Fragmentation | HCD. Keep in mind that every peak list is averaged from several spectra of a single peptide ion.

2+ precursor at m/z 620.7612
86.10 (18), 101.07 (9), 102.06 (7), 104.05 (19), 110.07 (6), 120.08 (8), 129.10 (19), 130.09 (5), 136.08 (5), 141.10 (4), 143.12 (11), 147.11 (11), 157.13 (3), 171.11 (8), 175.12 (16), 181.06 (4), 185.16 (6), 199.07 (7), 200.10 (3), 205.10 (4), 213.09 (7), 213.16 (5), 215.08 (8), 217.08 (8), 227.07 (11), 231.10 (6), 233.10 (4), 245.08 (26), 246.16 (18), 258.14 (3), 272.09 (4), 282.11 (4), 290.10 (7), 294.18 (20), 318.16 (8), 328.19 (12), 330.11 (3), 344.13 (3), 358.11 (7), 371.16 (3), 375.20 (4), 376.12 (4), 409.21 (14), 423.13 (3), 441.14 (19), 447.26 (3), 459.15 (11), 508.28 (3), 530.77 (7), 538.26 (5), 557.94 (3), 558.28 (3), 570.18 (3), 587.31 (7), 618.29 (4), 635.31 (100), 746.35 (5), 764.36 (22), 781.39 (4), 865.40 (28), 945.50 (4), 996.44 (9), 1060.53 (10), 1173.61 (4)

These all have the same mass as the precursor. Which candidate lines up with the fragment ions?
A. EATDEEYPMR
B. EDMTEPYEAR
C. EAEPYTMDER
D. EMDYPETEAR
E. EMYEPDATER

EDMTEPYEAR (B).

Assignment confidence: 99%
Peak assignments:
y1	175.12
y2	246.16
y3	375.20
y4	538.26
y5	635.31
y5^2	318.16
y6	764.36
y7	865.40
y8	996.44
b2	245.08
b3	376.12
y5-NH3	618.29
y6-H2O	746.35
b2-H2O	227.07
b3-H2O	358.11
b4-H2O	459.15
a1	102.06
a2	217.08
internal MT-CO	205.10
internal TE-H2O	213.09
internal MT-H2O	215.08
internal TE	231.10
internal MT	233.10
imm. M	104.05
imm. Y	136.08